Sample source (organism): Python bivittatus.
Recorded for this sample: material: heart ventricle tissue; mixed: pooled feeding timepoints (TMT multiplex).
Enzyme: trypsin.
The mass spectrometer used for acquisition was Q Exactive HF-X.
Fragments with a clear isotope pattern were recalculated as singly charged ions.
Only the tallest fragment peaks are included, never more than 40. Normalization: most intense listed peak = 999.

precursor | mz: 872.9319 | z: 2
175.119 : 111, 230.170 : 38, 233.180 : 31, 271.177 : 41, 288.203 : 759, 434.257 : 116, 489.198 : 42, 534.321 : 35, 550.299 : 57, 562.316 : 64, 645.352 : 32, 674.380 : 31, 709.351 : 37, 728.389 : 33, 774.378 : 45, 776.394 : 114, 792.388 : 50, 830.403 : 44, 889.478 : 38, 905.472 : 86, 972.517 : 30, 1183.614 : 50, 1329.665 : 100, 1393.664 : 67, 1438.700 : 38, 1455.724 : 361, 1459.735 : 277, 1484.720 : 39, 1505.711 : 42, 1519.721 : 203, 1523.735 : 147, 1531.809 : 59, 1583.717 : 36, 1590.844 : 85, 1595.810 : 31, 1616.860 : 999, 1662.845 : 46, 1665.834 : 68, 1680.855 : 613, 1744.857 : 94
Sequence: [+304.2071]-EQM[+15.9949]M[+15.9949]LPEFDLR
ID confidence: 0.99
Competing matches: none in contention
Backbone bonds with an ion: 8 of 10
From protein: Titin (TTN, A0A9F5I8Y1)
Location: 20352-20362
Protein's organism: Python bivittatus
Measured neutral mass: 1743.849 Da
Stretches of unproven order: P6-E7, F8-D9
Peak labels:
175.119 : 111 <y(1)>, 230.170 : 38 <?>, 233.180 : 31 <?>, 271.177 : 41 <y(2)-NH3>, 288.203 : 759 <y(2)>, 434.257 : 116 <b(1)>, 489.198 : 42 <PEFD internal>, 534.321 : 35 <a(2)>, 550.299 : 57 <y(4)>, 562.316 : 64 <b(2)>, 645.352 : 32 <b(3)-CH4SO>, 674.380 : 31 <?>, 709.351 : 37 <b(3)>, 728.389 : 33 <?>, 774.378 : 45 <?>, 776.394 : 114 <y(6)>, 792.388 : 50 <b(4)-CH4SO>, 830.403 : 44 <?>, 889.478 : 38 <y(7)>, 905.472 : 86 <b(5)-CH4SO>, 972.517 : 30 <y(8)-CH4SO>, 1183.614 : 50 <?>, 1329.665 : 100 <?>, 1393.664 : 67 <b(9)-CH4SO>, 1438.700 : 38 <?>, 1455.724 : 361 <?>, 1459.735 : 277 <?>, 1484.720 : 39 <?>, 1505.711 : 42 <?>, 1519.721 : 203 <?>, 1523.735 : 147 <?>, 1531.809 : 59 <?>, 1583.717 : 36 <?>, 1590.844 : 85 <?>, 1595.810 : 31 <?>, 1616.860 : 999 <?>, 1662.845 : 46 <?>, 1665.834 : 68 <?>, 1680.855 : 613 <?>, 1744.857 : 94 <prec>